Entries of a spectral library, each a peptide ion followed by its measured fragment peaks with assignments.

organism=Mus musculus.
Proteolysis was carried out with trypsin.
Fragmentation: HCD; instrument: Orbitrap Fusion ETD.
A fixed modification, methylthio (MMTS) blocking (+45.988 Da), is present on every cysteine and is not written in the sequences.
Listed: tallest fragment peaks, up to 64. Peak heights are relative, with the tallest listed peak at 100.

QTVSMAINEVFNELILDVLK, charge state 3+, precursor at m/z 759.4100
120.08 <48> <immonium F>
129.10 <13> <y1-18>
136.08 <23>
147.11 <9> <y1>
157.13 <9>
173.58 <100>
175.12 <12>
201.12 <11>
226.08 <10>
227.18 <9>
229.12 <9>
242.15 <15>
243.13 <11>
244.09 <15>
256.17 <11>
260.20 <14> <y2>
262.12 <8>
284.20 <10>
327.24 <8>
342.20 <11> <internal-ILD>
348.19 <13>
355.23 <17>
359.27 <8> <y3>
391.16 <8> <internal-FNE>
406.20 <17>
419.23 <13>
459.23 <14>
468.32 <9>
473.28 <9>
474.29 <20> <y4>
477.23 <12>
484.28 <16>
489.26 <8>
490.31 <8>
518.30 <17>
530.26 <18>
534.26 <9>
548.27 <36>
552.34 <13>
587.38 <23> <y5>
590.32 <8>
597.36 <13>
600.28 <20> <b6-18>
601.27 <13> <b6-17>
602.32 <16>
618.30 <14> <b6>
619.35 <8>
633.36 <10>
647.34 <36>
661.36 <29>
689.40 <12>
700.46 <19> <y6>
713.37 <10> <b7-18>
807.02 <9>
807.52 <15>
813.55 <22> <y7>
845.42 <9> <b8>
942.56 <10>
957.44 <10> <b9-17>
968.53 <13>
974.47 <15> <b9>
1056.64 <17> <y9>
1186.68 <9> <y10-17>
1203.70 <31> <y10>
Conf.: 99%